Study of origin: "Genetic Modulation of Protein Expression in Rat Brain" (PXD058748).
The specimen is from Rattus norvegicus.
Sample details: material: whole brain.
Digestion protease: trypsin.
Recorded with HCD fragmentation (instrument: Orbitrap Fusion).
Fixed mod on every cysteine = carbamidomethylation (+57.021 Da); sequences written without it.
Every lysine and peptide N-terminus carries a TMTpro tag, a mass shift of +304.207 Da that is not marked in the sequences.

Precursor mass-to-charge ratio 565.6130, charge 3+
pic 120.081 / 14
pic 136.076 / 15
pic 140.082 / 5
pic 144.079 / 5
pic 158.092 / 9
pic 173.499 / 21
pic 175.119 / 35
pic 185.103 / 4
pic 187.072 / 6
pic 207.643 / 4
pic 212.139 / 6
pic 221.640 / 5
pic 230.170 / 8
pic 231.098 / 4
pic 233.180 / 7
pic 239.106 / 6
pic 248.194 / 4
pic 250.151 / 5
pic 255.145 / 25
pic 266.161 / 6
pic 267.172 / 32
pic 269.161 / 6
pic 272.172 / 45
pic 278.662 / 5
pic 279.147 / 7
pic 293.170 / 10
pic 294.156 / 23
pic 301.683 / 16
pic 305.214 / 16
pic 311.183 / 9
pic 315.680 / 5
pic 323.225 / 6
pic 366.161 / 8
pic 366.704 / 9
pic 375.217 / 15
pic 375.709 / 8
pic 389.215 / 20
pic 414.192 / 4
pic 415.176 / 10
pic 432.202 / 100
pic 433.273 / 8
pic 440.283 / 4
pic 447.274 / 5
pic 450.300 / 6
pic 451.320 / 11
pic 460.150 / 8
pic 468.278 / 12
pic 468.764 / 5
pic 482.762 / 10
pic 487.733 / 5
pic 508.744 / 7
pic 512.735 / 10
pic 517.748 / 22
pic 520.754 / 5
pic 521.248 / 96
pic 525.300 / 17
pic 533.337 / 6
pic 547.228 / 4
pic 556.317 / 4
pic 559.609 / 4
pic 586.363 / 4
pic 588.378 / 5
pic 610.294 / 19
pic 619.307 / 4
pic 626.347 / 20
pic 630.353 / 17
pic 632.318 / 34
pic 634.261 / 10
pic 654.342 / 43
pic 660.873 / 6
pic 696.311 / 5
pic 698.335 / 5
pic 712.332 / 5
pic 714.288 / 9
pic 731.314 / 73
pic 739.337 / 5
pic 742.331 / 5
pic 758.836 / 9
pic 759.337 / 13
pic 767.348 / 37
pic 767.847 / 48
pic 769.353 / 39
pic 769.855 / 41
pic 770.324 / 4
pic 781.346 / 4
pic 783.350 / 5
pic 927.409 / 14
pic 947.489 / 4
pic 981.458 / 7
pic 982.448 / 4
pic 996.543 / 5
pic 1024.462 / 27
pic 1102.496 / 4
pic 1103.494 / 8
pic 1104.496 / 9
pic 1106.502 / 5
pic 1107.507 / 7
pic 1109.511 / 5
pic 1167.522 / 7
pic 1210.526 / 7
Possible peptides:
  YGEPGRPSDCPR | almost certain
Elemental formula: C65[13C]7H112N20[15N]2O23S | Protein: Myeloid-associated differentiation marker-like protein 2 (Myadml2, B2RZ87) | Residues: 258-269 | Species: Rattus norvegicus | Order not fixed by the main ion series: P4-R6
Peaks accounted for: 432.202 y3, 521.248 y9^2+, 731.314 y6, 272.172 y2, 654.342 b3, 175.119 y1, 632.318 b9^2+, 1024.462 y9-NH3, 255.145 y2-NH3, 626.347 a3, 610.294 internal PGRPSD, 525.300 b2, 305.214 whole tag, 136.076 Y immonium, 927.409 y8-NH3, 468.278 b1, 415.176 y3-NH3, 634.261 y5, 482.762 b6^2+, 512.735 y9-NH3^2+, 311.183 internal PGR, 714.288 y6-NH3, 158.092 y1-NH3, 460.150 internal PSDC, 366.161 y6^2+, 1210.526 y11-NH3, 187.072 internal GE, 712.332 b10^2+, 547.228 y4, 414.192 y3-H2O, 440.283 a1, 559.609 precursor-H2O^3+, 947.489 b6-NH3